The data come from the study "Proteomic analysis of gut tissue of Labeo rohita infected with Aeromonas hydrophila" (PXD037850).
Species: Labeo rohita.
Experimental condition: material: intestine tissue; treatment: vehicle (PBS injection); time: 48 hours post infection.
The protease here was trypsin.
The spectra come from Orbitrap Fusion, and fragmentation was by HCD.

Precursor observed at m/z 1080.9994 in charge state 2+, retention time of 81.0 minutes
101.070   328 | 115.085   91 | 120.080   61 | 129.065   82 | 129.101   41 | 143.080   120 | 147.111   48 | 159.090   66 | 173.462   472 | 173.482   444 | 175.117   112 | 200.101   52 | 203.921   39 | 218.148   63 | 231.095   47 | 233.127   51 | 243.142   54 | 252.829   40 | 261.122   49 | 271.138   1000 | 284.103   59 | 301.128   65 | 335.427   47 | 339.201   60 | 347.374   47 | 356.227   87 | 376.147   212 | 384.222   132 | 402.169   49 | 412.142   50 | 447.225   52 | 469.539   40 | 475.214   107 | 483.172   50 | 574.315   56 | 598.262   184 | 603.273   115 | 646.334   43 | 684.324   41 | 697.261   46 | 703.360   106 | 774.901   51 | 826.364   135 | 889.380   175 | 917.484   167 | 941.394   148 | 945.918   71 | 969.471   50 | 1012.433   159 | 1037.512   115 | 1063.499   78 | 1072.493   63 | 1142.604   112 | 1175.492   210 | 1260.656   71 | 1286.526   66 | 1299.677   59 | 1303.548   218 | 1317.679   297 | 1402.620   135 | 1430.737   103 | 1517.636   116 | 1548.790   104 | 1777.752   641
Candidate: AAQIPYDVQYADIDYMER - 99%
Elemental formula: C96H141N23O32S | Precursor error: +0.4 ppm | Explained intensity: 59% | Backbone bonds with an ion: 12 of 17 | Observed mass: 2159.984 Da | Order taken from the database: P5-Y6, I13-D14, Y15-E17
Interpreted peaks: 101.070 -> Q immonium; 115.085 -> a(2); 143.080 -> b(2); 175.117 -> y(1); 200.101 -> int AQ; 233.127 -> int PY-CO; 243.142 -> a(3); 261.122 -> int PY; 271.138 -> b(3); 339.201 -> int QIP; 356.227 -> a(4); 376.147 -> int PYD; 384.222 -> b(4); 475.214 -> int PYDV; 598.262 -> y(4); 603.273 -> int PYDVQ; 826.364 -> y(6); 889.380 -> y(14)²⁺; 941.394 -> y(7); 945.918 -> y(15)²⁺; 969.471 -> b(9)-NH3; 1012.433 -> y(8); 1175.492 -> y(9); 1286.526 -> y(10)-NH3; 1303.548 -> y(10); 1402.620 -> y(11); 1517.636 -> y(12); 1777.752 -> y(14)
Likely interfering peptide: WNTDNTLGTEITLEDQLAK (2+, m/z 1081.54): 147.111 -> y(1); 218.148 -> y(2); 301.128 -> b(2); 574.315 -> y(5); 703.360 -> y(6); 917.484 -> y(8); 1260.656 -> y(11); 1317.679 -> y(12)